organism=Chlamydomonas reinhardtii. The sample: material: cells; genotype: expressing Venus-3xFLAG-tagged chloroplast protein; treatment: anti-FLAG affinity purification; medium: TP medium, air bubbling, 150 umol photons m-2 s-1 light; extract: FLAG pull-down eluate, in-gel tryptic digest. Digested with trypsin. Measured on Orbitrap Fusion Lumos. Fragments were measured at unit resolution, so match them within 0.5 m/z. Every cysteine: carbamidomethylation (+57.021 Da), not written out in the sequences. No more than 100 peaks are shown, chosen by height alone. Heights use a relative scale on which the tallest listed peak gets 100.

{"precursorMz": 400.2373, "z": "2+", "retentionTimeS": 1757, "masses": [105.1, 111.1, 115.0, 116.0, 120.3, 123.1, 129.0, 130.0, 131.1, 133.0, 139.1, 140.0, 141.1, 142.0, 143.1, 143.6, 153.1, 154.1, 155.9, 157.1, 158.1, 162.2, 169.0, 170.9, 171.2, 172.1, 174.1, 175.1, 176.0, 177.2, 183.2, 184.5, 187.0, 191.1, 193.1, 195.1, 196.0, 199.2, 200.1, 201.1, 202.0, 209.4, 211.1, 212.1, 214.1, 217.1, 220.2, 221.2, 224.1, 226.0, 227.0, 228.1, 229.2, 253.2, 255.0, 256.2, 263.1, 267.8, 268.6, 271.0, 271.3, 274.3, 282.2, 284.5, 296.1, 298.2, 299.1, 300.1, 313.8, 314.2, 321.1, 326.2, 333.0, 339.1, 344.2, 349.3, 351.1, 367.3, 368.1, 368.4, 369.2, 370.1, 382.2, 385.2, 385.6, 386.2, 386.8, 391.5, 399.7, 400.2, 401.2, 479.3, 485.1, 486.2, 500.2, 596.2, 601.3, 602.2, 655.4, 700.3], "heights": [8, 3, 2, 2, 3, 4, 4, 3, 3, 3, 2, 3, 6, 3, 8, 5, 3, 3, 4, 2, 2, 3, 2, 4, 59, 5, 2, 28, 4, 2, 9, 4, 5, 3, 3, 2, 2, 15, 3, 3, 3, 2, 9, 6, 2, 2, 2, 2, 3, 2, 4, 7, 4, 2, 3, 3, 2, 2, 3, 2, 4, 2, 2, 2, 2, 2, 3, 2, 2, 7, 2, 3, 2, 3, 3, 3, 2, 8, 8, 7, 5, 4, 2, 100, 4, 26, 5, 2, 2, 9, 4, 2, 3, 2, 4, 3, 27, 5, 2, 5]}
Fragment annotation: 175.1 y1, 385.2 y3, 500.2 y4, 601.3 y5, 199.2 b2, 367.3 y3-H2O, 368.1 y3-NH3, 171.2 a2, 602.2 y5 iso1
First choice: VVTDPIR
Confidence: good
PTMs: none
Chemical formula: C35H62N10O11
Calculated monoisotopic mass: 798.4600 Da
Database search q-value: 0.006
Measured neutral mass: 798.460 Da
Order not shown by the fragments: P5-I6